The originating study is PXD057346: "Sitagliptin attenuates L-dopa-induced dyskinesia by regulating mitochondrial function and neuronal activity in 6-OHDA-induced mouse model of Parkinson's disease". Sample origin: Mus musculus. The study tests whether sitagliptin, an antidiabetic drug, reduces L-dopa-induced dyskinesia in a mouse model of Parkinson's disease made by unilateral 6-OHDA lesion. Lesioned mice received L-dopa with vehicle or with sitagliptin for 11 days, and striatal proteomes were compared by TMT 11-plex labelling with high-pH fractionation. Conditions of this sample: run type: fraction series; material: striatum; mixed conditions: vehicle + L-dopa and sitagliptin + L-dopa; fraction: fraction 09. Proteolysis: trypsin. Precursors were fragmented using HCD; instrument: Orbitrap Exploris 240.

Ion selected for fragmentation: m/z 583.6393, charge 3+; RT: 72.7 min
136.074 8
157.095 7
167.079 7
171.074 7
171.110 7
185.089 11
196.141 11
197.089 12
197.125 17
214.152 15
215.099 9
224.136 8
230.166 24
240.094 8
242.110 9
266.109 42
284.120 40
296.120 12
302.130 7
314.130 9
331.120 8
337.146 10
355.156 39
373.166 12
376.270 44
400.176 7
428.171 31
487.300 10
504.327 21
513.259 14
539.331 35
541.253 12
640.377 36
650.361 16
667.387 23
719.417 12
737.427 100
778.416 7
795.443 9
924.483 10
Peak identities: 136.074 is imm(Y); 157.095 is int PS-CO; 167.079 is int PS-H2O; 171.110 is int AV; 185.089 is int PS; 197.089 is b(2)-H2O; 197.125 is int VP; 215.099 is b(2); 230.166 is tag ion; 284.120 is b(3)-H2O; 296.120 is int PSE-H2O; 302.130 is b(3); 314.130 is int PSE; 331.120 is int SEN; 355.156 is b(4)-H2O; 373.166 is b(4); 376.270 is y(1); 428.171 is int PSEN; 539.331 is y(2); 541.253 is int PSENL; 640.377 is y(3); 719.417 is y(4)-H2O; 737.427 is y(4)
Candidates, best first:
1. [+42.0106]-ATSAVPSENLPTYK[+229.1629]: 0.99
Modified residues: acetylation on the N-terminus and a TMT 6/10/11-plex tag on K14
Molecular formula: C75[13C]4H126N17[15N]O26
Error: -13.4 ppm
Intensity explained: 69%
Bond coverage: 7 of 13
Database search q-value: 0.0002
Protein match: Ras-related protein M-Ras (Mras, O08989)
Protein's organism: Mus musculus